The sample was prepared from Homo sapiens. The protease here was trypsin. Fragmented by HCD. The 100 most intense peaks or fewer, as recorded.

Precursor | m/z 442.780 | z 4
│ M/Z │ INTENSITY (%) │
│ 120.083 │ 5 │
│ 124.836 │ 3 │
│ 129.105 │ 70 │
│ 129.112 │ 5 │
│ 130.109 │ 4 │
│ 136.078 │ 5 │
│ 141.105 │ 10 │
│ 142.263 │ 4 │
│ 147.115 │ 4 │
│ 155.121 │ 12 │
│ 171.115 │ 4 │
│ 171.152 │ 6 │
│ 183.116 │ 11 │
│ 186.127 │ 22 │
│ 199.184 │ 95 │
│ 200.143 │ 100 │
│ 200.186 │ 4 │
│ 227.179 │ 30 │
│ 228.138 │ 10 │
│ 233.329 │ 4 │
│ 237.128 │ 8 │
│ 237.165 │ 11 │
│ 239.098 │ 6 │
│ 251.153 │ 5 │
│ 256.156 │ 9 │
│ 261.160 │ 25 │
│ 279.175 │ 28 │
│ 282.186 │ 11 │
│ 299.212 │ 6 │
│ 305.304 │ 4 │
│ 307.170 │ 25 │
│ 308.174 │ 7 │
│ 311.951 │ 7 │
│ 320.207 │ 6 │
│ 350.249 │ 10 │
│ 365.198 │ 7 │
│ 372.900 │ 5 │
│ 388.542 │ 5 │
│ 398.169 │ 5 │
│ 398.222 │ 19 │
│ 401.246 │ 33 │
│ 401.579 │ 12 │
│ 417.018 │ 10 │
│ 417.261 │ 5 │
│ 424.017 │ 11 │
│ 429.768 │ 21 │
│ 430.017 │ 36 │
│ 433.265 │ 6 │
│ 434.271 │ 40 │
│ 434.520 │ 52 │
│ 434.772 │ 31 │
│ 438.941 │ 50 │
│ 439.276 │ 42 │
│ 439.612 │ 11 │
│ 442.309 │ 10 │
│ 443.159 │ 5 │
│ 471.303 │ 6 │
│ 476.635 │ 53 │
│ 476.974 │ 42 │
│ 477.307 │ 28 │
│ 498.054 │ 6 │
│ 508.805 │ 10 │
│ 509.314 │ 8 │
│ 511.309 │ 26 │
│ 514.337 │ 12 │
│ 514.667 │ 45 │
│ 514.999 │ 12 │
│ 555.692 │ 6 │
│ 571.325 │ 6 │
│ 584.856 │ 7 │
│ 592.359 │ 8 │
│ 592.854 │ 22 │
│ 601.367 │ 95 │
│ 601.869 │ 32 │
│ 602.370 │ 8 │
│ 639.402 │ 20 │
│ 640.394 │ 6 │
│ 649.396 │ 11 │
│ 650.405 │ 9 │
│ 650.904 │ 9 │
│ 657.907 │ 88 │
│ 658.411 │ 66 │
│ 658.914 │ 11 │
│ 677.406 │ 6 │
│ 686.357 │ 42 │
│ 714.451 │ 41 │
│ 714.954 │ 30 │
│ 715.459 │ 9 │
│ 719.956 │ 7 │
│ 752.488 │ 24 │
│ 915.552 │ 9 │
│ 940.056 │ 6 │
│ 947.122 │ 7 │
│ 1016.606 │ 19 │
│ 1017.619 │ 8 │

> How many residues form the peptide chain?
15 residues.

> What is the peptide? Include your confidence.
NLLLLGKTYLKLHNK
Assignment confidence: firm, 99%

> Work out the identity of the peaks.
147.12	y1
261.16	y2
398.22	y3
511.31	y4
256.16	y4++
639.40	y5
320.21	y5++
752.49	y6
915.55	y7
1016.61	y8
508.81	y8++
601.37	y10++
401.25	y10+++
657.91	y11++
438.94	y11+++
714.45	y12++
476.64	y12+++
514.34	y13+++
228.14	b2
129.11	y1-H2O
592.36	y10-H2O++
592.85	y10-NH3++
649.40	y11-NH3++
200.14	a2
171.12	int LG
186.13	int GK
199.18	int LL-CO
227.18	int LL
251.15	int LH
299.21	int LGK
365.20	int LHN
136.08	imm(Y)
130.11	y1-H2O isotope
200.19	int LL-CO isotope
401.58	y10+++ isotope
439.28	y11+++ isotope
439.61	y11+++ 2nd isotope
476.97	y12+++ isotope
477.31	y12+++ 2nd isotope
601.87	y10++ isotope
602.37	y10++ 2nd isotope
658.41	y11++ isotope
658.91	y11++ 2nd isotope
714.95	y12++ isotope
715.46	y12++ 2nd isotope
1017.62	y8 isotope

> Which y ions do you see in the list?
y1, y2, y3, y4, y5, y6, y7, y8, y10, y11, y12 and y13.

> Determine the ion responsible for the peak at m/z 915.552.
The peak at m/z 915.552 comes from y7, that is, the last 7 residues (YLKLHNK), charge 1+.

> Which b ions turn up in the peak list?
b2.